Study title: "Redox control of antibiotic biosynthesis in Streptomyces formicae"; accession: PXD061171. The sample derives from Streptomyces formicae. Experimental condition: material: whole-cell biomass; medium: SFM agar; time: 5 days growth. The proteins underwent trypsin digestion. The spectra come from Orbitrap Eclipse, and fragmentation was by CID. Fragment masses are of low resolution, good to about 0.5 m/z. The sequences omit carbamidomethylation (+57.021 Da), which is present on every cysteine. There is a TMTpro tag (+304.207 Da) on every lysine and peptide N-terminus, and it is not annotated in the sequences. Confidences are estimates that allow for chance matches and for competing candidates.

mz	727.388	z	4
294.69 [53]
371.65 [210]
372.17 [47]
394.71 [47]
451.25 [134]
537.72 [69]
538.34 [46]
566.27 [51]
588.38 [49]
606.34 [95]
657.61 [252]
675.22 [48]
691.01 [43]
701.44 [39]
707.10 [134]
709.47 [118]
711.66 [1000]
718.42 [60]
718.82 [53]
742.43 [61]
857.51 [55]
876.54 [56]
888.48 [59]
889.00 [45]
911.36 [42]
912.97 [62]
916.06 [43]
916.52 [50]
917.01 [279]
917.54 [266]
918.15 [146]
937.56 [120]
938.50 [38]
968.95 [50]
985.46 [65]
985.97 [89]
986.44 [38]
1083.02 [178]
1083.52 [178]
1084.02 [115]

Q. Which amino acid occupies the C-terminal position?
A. K, lysine.

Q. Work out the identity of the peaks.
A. 294.69 [y2^2+] | 371.65 [y4^2+] | 451.25 [y1] | 566.27 [b8^2+] | 588.38 [y2] | 657.61 [y15^3+] | 742.43 [y4] | 857.51 [y5] | 888.48 [y13^2+] | 917.01 [y14^2+] | 937.56 [b6] | 938.50 [b6 13C] | 968.95 [b15^2+] | 985.97 [y15^2+] | 1083.02 [b17^2+]

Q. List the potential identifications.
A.
#1 GLM[Oxidation]TTIHGYTNDQALIDGPHK (very high)

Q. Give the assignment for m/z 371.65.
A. Ion y4^2+ is the peak at m/z 371.65: the last 4 residues (GPHK), charge 2+.

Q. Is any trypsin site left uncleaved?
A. Count: 0.

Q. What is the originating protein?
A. NAD-dependent glyceraldehyde-3-phosphate dehydrogenase (KY5_7208, A0A291QL37), residues 176 to 196.